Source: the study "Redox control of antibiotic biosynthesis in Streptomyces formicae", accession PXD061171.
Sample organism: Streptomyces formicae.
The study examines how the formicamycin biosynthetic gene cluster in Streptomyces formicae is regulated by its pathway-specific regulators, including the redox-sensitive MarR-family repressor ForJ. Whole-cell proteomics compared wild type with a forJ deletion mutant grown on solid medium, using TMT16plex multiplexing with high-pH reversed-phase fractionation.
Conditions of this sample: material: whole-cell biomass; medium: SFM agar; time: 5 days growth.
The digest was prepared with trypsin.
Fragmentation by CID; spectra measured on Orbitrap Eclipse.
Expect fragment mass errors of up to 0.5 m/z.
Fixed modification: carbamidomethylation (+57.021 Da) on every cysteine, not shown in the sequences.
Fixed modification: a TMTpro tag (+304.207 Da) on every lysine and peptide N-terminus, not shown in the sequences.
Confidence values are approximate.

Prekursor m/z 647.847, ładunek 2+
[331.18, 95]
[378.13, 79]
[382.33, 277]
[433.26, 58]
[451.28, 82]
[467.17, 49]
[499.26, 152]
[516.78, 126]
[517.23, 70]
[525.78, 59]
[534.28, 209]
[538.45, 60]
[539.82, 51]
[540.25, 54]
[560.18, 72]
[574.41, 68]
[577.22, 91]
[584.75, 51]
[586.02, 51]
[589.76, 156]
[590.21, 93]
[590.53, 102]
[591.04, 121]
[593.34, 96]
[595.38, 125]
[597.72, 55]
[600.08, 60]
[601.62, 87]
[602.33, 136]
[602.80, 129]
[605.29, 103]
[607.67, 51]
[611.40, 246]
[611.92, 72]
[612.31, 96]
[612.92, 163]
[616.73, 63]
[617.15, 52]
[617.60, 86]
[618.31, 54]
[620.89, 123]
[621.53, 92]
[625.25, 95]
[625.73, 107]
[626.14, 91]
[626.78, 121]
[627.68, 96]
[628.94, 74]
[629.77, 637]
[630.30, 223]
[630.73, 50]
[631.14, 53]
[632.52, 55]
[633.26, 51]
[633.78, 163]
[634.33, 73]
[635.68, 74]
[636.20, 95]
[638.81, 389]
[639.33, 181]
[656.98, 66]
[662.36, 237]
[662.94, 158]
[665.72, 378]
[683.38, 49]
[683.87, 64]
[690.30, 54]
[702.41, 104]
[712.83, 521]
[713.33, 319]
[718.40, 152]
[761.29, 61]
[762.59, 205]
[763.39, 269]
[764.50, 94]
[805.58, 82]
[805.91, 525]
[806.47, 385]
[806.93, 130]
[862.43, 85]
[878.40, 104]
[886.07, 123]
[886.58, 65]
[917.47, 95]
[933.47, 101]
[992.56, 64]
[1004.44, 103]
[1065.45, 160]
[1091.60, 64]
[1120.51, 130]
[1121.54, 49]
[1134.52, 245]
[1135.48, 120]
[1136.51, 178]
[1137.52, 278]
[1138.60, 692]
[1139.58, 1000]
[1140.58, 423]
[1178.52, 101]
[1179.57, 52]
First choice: GATALCGGQR (0.90)
Cleavages seen: 8 of 9; Protein: Succinate-semialdehyde dehydrogenase [NAD], Succinate-semialdehyde dehydrogenase [NAD(P)+] (KY5_7320c, A0A291QL97); Measured neutral mass: 1293.679 Da; Order not fixed by the main ion series: none
Peak labels: 577.22 = y5 | 690.30 = y6 | 761.29 = y7 | 862.43 = y8 | 933.47 = y9 | 433.26 = b2 | 534.28 = b3 | 605.29 = b4 | 718.40 = b5 | 878.40 = b6 | 992.56 = b8 | 1120.51 = b9 | 560.18 = y5-17 | 917.47 = b7-18 | 638.81 = precursor-18^2 | 1121.54 = b9+i